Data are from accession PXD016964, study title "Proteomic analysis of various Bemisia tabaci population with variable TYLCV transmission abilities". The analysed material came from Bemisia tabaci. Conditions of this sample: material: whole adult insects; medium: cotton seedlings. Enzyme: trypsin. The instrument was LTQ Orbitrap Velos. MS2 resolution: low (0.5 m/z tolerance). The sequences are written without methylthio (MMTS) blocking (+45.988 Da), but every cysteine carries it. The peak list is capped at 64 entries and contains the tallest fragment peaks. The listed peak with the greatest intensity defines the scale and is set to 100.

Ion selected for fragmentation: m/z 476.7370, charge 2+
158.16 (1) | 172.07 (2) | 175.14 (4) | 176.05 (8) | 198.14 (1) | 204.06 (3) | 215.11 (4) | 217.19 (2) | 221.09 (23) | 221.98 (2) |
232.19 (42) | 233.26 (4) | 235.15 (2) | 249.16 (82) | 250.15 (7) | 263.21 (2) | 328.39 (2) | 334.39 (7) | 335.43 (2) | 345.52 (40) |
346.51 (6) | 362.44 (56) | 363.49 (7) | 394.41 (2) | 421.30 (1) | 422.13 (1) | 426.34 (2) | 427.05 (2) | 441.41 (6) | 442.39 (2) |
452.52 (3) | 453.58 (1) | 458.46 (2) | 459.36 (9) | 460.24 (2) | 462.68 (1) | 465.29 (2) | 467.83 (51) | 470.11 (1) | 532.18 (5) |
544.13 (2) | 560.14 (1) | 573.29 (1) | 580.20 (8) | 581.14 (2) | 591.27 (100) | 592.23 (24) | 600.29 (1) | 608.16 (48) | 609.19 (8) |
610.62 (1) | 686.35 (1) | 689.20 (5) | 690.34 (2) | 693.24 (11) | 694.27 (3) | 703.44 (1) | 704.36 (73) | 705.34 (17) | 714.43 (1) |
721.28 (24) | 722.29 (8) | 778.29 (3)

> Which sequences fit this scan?
[Gln->pyro-Glu]-QHLDMIGR, near certain, 99%

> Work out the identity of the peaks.
175.14 y1
215.11 y2-17
221.09 a2
232.19 y2
249.16 b2
334.39 a3
345.52 y3
362.44 b3
363.49 b3 M+1
459.36 b4-18 or y4-17
467.83 precursor-18^2+
580.20 a5
591.27 y5
592.23 y5 M+1
608.16 b5
609.19 b5 M+1
704.36 y6
705.34 y6 M+1
721.28 b6
722.29 b6 M+1
778.29 b7

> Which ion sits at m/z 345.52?
Peak at m/z 345.52, assigned y3: the last 3 residues (IGR), charge 1+.

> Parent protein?
Myofilin (BEMITA_LOCUS5618, A0A9P0AAH1), residues 5 to 12.

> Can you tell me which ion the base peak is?
That's y5 at m/z 591.27, in other words the last 5 residues (DMIGR), charge 1+.